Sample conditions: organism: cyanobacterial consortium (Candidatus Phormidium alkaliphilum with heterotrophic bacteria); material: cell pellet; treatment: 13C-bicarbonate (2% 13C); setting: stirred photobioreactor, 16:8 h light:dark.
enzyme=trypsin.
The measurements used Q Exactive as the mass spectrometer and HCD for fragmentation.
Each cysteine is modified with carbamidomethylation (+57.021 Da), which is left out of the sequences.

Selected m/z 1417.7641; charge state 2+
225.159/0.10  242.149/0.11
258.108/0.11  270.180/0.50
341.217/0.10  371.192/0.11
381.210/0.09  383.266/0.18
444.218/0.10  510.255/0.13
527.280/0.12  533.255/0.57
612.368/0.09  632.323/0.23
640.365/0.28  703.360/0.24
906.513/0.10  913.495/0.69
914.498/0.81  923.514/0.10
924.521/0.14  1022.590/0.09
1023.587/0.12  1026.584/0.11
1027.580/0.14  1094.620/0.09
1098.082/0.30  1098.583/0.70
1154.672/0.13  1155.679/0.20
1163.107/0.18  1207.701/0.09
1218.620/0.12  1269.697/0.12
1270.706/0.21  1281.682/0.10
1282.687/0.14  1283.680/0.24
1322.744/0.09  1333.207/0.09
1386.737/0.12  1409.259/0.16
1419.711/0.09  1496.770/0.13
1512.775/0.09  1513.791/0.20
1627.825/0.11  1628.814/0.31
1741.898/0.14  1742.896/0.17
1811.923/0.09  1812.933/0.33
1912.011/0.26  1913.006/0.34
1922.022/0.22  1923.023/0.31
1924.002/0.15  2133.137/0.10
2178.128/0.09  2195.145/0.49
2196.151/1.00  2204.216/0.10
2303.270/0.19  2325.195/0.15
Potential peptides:
#1 GIVLQEPSVVAIDQ(+0.98)DDKLPLAVGEEAK	80%
Peak labels: 2196.151 y21+i, 1098.583 y21²⁺+i, 913.495 y9, 533.255 y5, 270.180 b3, 2195.145 y21, 1913.006 y18+i, 1812.933 y17, 1923.023 b18+i, 1628.814 y15, 1098.082 y21²⁺, 640.365 b6, 1912.011 y18, 703.360 y7, 632.323 y6, 1922.022 b18, 1513.791 y14, 383.266 b4, 1742.896 y16+i, 1409.259 parent-NH3²⁺, 1741.898 y16, 1027.580 y10+i, 1496.770 y14-NH3, 1154.672 y11, 1269.697 y12, 1023.587 b10+i, 371.192 internal-LQE, 1026.584 y10, 258.108 internal-QE, 242.149 internal-LQ, 341.217 internal-VLQ, 923.514 b9, 2178.128 y21-NH3, 1022.590 b10, 612.368 a6